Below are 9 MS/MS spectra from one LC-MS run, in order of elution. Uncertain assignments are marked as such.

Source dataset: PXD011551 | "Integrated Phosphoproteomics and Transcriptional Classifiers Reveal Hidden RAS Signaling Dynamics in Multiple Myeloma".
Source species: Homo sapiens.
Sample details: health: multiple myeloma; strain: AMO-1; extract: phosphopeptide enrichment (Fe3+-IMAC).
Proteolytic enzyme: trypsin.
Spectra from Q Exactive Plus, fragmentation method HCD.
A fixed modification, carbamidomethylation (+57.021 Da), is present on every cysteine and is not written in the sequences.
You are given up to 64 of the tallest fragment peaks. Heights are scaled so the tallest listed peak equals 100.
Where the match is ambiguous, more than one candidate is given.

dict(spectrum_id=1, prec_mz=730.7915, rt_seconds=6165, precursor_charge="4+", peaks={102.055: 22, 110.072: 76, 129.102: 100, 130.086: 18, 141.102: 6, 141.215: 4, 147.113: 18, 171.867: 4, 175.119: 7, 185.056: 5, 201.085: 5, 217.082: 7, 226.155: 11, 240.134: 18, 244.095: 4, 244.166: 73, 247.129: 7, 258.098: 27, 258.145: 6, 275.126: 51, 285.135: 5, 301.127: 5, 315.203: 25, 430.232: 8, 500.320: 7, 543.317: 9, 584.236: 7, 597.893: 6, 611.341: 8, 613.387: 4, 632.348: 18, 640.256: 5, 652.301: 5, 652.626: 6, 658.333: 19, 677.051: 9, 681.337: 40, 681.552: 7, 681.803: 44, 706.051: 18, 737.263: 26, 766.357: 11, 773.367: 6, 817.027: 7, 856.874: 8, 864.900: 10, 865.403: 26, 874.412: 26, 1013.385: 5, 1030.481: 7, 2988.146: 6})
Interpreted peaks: 147.113 -> y1, 244.166 -> y2, 315.203 -> y3, 430.232 -> y4, 543.317 -> y5, 658.333 -> y6, 773.367 -> y7, 874.412 -> y8, 275.126 -> b2, 640.256 -> b5, 129.102 -> y1-18, 130.086 -> y1-17, 226.155 -> y2-18, 737.263 -> b6-18, 247.129 -> a2, 706.051 -> prec-98^4, 217.082 -> internal TD, 240.134 -> internal EK-18, 258.145 -> internal EK, 301.127 -> internal HY, 102.055 -> imm(E), 110.072 -> imm(H)
Possible identities:
1. HHYDSDEKS[Phospho]ET[Phospho]REN[Deamidated]GVTDDLDAPK isolated at M+1	0.50
2. HHYDS[Phospho]DEKS[Phospho]ETRENGVTDDLDAPK isolated at M+2	0.25
3. HHYDS[Phospho]DEKSET[Phospho]RENGVTDDLDAPK isolated at M+2	0.10
Taxon: Homo sapiens
Neutral mass: 2919.137 Da (M+1 peak)

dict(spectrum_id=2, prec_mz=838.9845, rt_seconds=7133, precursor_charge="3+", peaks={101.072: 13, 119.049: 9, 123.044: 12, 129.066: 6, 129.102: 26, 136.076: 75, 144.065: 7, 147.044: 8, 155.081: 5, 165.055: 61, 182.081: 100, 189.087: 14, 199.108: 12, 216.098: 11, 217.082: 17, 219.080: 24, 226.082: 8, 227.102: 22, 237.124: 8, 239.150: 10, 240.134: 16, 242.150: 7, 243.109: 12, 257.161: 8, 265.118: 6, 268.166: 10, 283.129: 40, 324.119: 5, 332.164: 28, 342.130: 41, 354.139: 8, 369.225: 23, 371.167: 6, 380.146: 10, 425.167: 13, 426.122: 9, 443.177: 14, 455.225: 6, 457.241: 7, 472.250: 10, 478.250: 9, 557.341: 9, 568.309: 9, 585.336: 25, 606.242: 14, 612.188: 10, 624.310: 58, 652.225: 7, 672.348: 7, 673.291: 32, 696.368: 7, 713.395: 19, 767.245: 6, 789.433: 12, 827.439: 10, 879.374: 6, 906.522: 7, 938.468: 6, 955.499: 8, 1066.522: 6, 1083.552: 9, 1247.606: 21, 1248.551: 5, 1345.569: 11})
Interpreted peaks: 182.081 -> y1, 283.129 -> y2, 257.161 -> b2, 472.250 -> b4, 585.336 -> b5, 713.395 -> b6, 827.439 -> b7, 955.499 -> b8, 478.250 -> b8^2, 1083.552 -> b9, 265.118 -> y2-18, 380.146 -> y3-18, 606.242 -> y5-18, 239.150 -> b2-18, 240.134 -> b2-17, 455.225 -> b4-17, 568.309 -> b5-17, 696.368 -> b6-17, 938.468 -> b8-17, 1066.522 -> b9-17, 557.341 -> a5, 324.119 -> internal DPE-18, 342.130 -> internal DPE, 371.167 -> internal QNQ, 443.177 -> internal PEDT, 457.241 -> internal QSQI, 101.072 -> imm(Q), 136.076 -> imm(Y)
Possible identities:
1. KQSQIQNQQGEDS[Phospho]GS[Phospho]DPEDTY isolated at M+1	0.85
Taxon: Homo sapiens
Neutral mass: 2513.932 Da (M+1 peak)

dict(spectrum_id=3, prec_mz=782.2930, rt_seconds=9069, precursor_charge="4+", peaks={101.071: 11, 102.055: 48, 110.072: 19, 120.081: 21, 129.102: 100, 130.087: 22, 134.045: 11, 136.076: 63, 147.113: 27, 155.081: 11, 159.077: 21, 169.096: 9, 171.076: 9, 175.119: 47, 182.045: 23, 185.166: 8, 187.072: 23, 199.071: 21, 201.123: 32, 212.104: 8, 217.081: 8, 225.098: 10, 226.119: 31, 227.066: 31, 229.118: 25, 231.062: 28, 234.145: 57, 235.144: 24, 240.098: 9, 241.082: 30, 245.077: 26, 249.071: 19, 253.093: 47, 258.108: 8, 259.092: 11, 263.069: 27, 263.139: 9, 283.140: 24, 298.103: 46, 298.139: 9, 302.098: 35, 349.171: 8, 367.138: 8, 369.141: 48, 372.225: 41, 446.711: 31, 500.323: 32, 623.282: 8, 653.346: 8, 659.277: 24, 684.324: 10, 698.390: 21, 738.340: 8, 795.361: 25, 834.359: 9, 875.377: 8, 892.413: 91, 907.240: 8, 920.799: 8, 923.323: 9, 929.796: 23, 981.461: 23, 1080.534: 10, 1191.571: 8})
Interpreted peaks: 147.113 -> y1, 234.145 -> y2, 349.171 -> y3, 738.340 -> y6, 795.361 -> y7, 892.413 -> y8, 446.711 -> y8^2, 253.093 -> b2, 367.138 -> b3, 907.240 -> b7, 929.796 -> b15^2, 129.102 -> y1-18, 130.087 -> y1-17, 920.799 -> b15-18^2, 225.098 -> a2, 283.140 -> internal PGQ, 302.098 -> internal ADD, 659.277 -> internal PGQNFD, 101.071 -> imm(Q), 102.055 -> imm(E), 110.072 -> imm(H), 120.081 -> imm(F), 136.076 -> imm(Y)
Possible identities:
1. DHNS[Phospho]EDEDEDKYADDIDM[Oxidation]PGQNFDSK isolated at M+1	0.85
2. DHNSEDEDEDKY[Phospho]ADDIDM[Oxidation]PGQNFDSK isolated at M+1	0.05
The doubt is over which residue is modified.
Taxon: Homo sapiens
Neutral mass: 3125.143 Da (M+1 peak)

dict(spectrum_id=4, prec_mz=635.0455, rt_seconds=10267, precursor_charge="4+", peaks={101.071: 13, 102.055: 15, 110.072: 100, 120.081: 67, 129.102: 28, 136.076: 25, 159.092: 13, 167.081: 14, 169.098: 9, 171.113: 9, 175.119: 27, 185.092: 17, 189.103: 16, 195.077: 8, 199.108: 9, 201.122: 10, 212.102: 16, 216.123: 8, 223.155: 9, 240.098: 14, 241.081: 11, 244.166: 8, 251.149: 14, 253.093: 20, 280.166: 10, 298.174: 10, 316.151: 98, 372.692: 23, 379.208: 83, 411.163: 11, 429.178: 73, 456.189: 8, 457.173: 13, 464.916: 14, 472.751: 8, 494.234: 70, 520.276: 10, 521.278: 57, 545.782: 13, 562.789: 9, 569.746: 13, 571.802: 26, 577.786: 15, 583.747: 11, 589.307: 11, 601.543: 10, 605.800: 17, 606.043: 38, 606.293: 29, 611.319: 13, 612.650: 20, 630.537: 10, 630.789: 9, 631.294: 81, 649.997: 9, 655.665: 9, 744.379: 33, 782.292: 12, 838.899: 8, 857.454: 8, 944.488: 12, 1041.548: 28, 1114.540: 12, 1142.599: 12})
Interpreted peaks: no ion series assigned
Possible identities: no peptide assigned
Neutral mass: 2536.153 Da

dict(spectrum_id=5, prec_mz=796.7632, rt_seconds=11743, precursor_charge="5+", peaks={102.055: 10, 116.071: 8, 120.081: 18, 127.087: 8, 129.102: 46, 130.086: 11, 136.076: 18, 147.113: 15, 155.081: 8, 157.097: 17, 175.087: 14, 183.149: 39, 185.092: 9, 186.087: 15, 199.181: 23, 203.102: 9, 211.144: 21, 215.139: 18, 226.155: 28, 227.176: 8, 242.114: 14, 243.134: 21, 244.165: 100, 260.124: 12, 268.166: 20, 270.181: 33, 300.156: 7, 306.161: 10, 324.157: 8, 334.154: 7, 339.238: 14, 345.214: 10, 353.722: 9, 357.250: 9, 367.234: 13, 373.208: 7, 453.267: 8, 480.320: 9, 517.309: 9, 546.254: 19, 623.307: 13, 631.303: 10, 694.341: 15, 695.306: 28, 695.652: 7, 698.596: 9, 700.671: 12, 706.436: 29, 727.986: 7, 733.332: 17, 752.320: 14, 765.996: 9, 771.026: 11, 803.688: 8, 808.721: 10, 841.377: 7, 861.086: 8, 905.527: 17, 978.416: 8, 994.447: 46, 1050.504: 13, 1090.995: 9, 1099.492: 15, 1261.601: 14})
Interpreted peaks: 147.113 -> y1, 244.165 -> y2, 357.250 -> y3, 905.527 -> y8, 453.267 -> y8^2, 517.309 -> y9^2, 345.214 -> y9^3, 243.134 -> b2, 300.156 -> b3, 623.307 -> b6, 694.341 -> b7, 994.447 -> b10, 1261.601 -> b13, 129.102 -> y1-18, 130.086 -> y1-17, 226.155 -> y2-18, 339.238 -> y3-18, 215.139 -> a2, 268.166 -> internal PLG, 270.181 -> internal LGV, 324.157 -> internal PPE, 367.234 -> internal PLGV, 480.320 -> internal PLGVL, 102.055 -> imm(E)
Possible identities:
1. LEGPPEANADPLGVLINS[Phospho]DS[Phospho]ES[Phospho]DKEEKPQHSVIPK	0.75
Neutral mass: 3978.780 Da

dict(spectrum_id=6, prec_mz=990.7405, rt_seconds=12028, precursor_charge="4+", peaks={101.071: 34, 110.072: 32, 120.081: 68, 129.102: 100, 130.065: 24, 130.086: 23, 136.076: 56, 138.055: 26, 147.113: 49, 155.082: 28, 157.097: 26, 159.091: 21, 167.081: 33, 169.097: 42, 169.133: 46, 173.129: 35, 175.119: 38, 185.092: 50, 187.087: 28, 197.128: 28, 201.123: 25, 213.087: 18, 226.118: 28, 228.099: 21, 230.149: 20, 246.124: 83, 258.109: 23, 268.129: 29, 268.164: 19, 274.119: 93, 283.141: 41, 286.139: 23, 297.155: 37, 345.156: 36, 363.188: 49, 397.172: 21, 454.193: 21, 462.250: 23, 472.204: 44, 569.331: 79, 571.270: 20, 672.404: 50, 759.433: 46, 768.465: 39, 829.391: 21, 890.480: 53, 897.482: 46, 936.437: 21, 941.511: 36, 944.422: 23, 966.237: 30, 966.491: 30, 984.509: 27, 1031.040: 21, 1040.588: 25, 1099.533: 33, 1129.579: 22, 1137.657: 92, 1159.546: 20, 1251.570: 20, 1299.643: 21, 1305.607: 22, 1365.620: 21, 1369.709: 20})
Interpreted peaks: 147.113 -> y1, 363.188 -> y3, 462.250 -> y4, 672.404 -> y6, 759.433 -> y7, 1040.588 -> y10, 1137.657 -> y11, 569.331 -> y11^2, 1129.579 -> y20^2, 274.119 -> b2, 345.156 -> b3, 829.391 -> b7, 944.422 -> b8, 1159.546 -> b10, 936.437 -> b18^2, 129.102 -> y1-18, 130.086 -> y1-17, 1031.040 -> y19-98^2, 1299.643 -> y24-18^2, 571.270 -> b10-18^2, 246.124 -> a2, 157.097 -> internal PS-28, 167.081 -> internal PS-18, 169.097 -> internal PA, 169.133 -> internal PV-28, 173.129 -> internal SL-28, 185.092 -> internal PS, 197.128 -> internal PV, 201.123 -> internal SL, 230.149 -> internal TK, 268.164 -> internal PVA, 110.072 -> imm(H), 120.081 -> imm(F), 136.076 -> imm(Y), 159.091 -> imm(W)
Possible identities:
1. SWASLFHDSKPSSSSPVAYVETKYS[Phospho]PPAISPLVSEK isolated at M+1	0.60
2. SWASLFHDSKPSSSSPVAYVET[Phospho]KYSPPAISPLVSEK isolated at M+1	0.10
3. SWASLFHDSKPSSSS[Phospho]PVAYVETKYSPPAISPLVSEK isolated at M+1	0.05
4. SWASLFHDSKPSSSSPVAY[Phospho]VETKYSPPAISPLVSEK isolated at M+1	0.05
The doubt is over which residue is modified.
Neutral mass: 3958.933 Da (M+1 peak)

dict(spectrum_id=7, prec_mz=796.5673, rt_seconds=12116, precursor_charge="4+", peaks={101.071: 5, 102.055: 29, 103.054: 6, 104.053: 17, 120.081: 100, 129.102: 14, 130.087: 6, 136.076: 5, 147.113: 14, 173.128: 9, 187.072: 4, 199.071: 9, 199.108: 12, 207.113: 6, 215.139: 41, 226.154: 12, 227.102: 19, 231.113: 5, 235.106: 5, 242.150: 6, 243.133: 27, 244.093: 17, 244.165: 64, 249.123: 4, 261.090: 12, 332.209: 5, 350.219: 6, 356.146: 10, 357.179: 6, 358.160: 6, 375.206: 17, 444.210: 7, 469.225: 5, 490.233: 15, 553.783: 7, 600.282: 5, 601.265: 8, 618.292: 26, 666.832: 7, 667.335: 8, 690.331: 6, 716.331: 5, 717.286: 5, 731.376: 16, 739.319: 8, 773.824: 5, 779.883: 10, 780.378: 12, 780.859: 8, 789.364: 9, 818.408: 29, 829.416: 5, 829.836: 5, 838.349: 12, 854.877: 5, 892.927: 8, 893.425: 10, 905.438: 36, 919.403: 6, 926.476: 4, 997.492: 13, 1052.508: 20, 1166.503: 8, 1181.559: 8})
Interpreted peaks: 147.113 -> y1, 244.165 -> y2, 375.206 -> y3, 490.233 -> y4, 618.292 -> y5, 731.376 -> y6, 818.408 -> y7, 905.438 -> y8, 1052.508 -> y9, 1181.559 -> y10, 243.133 -> b2, 358.160 -> b3, 1166.503 -> b10, 129.102 -> y1-18, 130.087 -> y1-17, 226.154 -> y2-18, 600.282 -> y5-18, 601.265 -> y5-17, 997.492 -> b9-98, 739.319 -> b13-98^2, 215.139 -> a2, 207.113 -> internal FS-28, 235.106 -> internal FS, 242.150 -> internal LQ, 244.093 -> internal QD, 261.090 -> internal EM, 357.179 -> internal LQD, 444.210 -> internal SLQD, 101.071 -> imm(Q), 102.055 -> imm(E), 104.053 -> imm(M), 120.081 -> imm(F)
Possible identities:
1. LEDSEVRS[Phospho]VAS[Phospho]NQS[Phospho]EMEFSSLQDMPK	0.65
2. LEDS[Phospho]EVRSVAS[Phospho]NQS[Phospho]EMEFSSLQDMPK	0.30
The doubt is over which residue is modified.
Taxon: Homo sapiens
Neutral mass: 3182.240 Da

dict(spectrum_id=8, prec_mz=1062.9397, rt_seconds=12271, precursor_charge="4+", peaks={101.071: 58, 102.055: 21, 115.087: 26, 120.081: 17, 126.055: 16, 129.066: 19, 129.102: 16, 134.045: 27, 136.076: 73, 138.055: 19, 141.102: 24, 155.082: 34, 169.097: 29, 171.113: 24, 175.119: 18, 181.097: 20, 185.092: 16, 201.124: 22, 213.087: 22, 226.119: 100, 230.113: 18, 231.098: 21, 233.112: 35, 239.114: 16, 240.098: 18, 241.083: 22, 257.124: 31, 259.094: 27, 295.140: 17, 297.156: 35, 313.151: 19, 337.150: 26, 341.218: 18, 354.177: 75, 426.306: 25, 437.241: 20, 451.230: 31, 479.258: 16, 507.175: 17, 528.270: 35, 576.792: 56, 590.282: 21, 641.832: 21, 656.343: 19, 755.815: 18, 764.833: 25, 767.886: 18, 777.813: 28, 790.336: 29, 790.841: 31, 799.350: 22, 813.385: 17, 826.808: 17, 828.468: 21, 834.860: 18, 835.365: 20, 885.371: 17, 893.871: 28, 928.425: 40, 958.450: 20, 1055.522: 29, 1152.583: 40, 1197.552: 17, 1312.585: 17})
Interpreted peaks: 134.045 -> y1, 233.112 -> y2, 171.113 -> b2, 341.218 -> b4, 813.385 -> b8, 928.425 -> b9, 1197.552 -> b12, 1312.585 -> b13, 893.871 -> y16-98^2, 102.055 -> imm(E)
Possible identities:
1. LGLGIDEDDPTADDTSAAVTEEM[Oxidation]PPLEGDDDTS[Phospho]RMEEVD isolated at M+2	0.40
2. LGLGIDEDDPTADDTSAAVTEEM[Oxidation]PPLEGDDDT[Phospho]SRMEEVD isolated at M+2	0.15
The doubt is over which residue is modified.
Neutral mass: 4247.730 Da (M+2 peak)

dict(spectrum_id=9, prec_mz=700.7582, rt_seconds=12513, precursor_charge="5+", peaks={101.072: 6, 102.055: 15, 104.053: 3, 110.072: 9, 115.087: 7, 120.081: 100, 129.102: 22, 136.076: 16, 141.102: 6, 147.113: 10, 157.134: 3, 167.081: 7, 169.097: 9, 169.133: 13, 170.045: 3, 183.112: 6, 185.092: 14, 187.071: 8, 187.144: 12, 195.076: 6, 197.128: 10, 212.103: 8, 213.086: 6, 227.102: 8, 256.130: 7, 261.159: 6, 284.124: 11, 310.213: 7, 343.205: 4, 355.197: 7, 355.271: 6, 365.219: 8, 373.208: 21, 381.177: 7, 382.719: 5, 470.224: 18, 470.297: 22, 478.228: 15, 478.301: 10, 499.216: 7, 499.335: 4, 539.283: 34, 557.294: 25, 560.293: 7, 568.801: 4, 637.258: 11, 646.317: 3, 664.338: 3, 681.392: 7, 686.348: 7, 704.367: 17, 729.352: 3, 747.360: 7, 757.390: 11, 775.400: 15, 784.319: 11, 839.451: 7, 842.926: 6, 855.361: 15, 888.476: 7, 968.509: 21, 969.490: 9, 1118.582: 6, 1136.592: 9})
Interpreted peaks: 147.113 -> y1, 373.208 -> y3, 637.258 -> y5, 784.319 -> y6, 855.361 -> y7, 355.271 -> b3, 470.297 -> b4, 681.392 -> b6, 968.509 -> b9, 1136.592 -> b11, 568.801 -> b11^2, 129.102 -> y1-18, 355.197 -> y3-18, 539.283 -> y5-98, 686.348 -> y6-98, 757.390 -> y7-98, 842.926 -> y16-98^2, 169.133 -> b3-18^2, 382.719 -> b7-18^2, 1118.582 -> b11-18, 560.293 -> b11-17^2, 141.102 -> internal PA-28, 167.081 -> internal SP-18, 169.097 -> internal PA, 185.092 -> internal SP, 187.071 -> internal GE, 197.128 -> internal PV, 212.103 -> internal PN, 213.086 -> internal DP, 227.102 -> internal EP, 261.159 -> internal FL, 284.124 -> internal GEP, 310.213 -> internal PVL, 365.219 -> internal PAPV, 381.177 -> internal PPAD, 470.224 -> internal PADVS, 478.228 -> internal PPPAD, 478.301 -> internal PAPVL, 499.216 -> internal PNTGE, 102.055 -> imm(E), 120.081 -> imm(F)
Possible identities:
1. KILDPNTGEPAPVLSSPPPADVSTFLAFPS[Phospho]PEK isolated at M+1	0.60
2. KILDPNTGEPAPVLSSPPPADVST[Phospho]FLAFPSPEK isolated at M+1	0.30
The doubt is over which residue is modified.
Taxon: Homo sapiens
Neutral mass: 3498.755 Da (M+1 peak)